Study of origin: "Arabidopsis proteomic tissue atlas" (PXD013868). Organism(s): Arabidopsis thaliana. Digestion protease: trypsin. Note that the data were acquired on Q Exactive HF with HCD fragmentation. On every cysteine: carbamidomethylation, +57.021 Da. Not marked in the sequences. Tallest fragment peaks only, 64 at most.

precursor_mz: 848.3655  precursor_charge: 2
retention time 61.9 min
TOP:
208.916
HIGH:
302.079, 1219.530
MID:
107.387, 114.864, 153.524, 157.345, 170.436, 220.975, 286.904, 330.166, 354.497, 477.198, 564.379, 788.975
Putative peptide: TDLM[Oxidation]PMENISEEDR
Estimated probability: 50%
Close rivals: TDLM[Oxidation]PMENLSEEDR [5%]; something unlisted [45%]
Neutral mass: 1694.716 Da
Fragment annotation (top candidate): 1219.530 -> y(10), 330.166 -> b(3) +TDL, 477.198 -> b(4) +M[Oxidation]